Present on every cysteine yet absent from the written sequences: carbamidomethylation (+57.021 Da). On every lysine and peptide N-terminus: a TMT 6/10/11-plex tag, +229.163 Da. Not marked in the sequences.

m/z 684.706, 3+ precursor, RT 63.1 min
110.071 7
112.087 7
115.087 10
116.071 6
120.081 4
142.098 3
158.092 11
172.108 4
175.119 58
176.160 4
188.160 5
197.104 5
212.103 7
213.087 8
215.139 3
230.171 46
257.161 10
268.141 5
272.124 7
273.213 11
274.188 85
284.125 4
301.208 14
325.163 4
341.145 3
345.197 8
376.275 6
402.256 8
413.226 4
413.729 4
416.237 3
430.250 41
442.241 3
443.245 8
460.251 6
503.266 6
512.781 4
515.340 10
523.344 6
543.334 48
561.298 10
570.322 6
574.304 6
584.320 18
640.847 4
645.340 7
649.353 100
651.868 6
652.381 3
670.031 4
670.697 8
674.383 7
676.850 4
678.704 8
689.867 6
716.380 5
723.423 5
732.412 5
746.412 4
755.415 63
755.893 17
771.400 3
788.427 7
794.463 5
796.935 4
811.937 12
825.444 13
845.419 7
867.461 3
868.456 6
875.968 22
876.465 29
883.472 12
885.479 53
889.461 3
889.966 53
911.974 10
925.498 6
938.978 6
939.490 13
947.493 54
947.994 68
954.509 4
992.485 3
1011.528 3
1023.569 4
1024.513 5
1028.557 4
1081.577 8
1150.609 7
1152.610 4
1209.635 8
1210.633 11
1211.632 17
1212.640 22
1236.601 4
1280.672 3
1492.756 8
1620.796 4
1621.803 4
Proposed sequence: AELPDAGAGRPNLTGEVR - 0.99
Molecular formula: C84[13C]4H147N26[15N]O29
Bond coverage: 15 of 17
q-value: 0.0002
Assigned peaks:
* 175.119 = y(1)
* 274.188 = y(2)
* 460.251 = y(4)
* 561.298 = y(5)
* 674.383 = y(6)
* 788.427 = y(7)
* 885.479 = y(8)
* 443.245 = y(8)(2+)
* 649.353 = y(13)(2+)
* 811.937 = y(16)(2+)
* 301.208 = b(1)
* 430.250 = b(2)
* 543.334 = b(3)
* 755.415 = b(5)
* 883.472 = b(7)
* 954.509 = b(8)
* 1011.528 = b(9)
* 584.320 = b(10)(2+)
* 689.867 = b(12)(2+)
* 746.412 = b(13)(2+)
* 796.935 = b(14)(2+)
* 825.444 = b(15)(2+)
* 889.966 = b(16)(2+)
* 158.092 = y(1)-NH3
* 257.161 = y(2)-NH3
* 442.241 = y(4)-H2O
* 771.400 = y(7)-NH3
* 867.461 = y(8)-H2O
* 868.456 = y(8)-NH3
* 1023.569 = y(9)-H2O
* 512.781 = y(9)-NH3(2+)
* 1081.577 = y(10)-NH3
* 1152.610 = y(11)-NH3
* 1209.635 = y(12)-NH3
* 1280.672 = y(13)-NH3
* 1492.756 = y(15)-NH3
* 1150.609 = b(10)-NH3
* 273.213 = a(1)
* 402.256 = a(2)
* 515.340 = a(3)
* 678.704 = parent-H2O(3+)
* 212.103 = internal PN
* 213.087 = internal PD
* 215.139 = internal LT
* 284.125 = internal PDA
* 341.145 = internal PDAG
* 112.087 = R-NH3 immonium
* 230.171 = intact tag
* 1210.633 = y(12)-NH3 iso1
Probably mixed in: DASAAAEFK, charge 2, m/z 684.38; its peaks: y(1) 376.275, b(2) 416.237, b(3) 503.266, y(2) 523.344, b(4) 574.304, b(5) 645.340, y(3) 652.381, b(6) 716.380, y(4) 723.423, y(5) 794.463, b(7) 845.419, b(8) 992.485

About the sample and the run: The biological material was derived from Synechococcus elongatus PCC 7942 = FACHB-805. The protease here was trypsin. Measured on Orbitrap Fusion Lumos (HCD).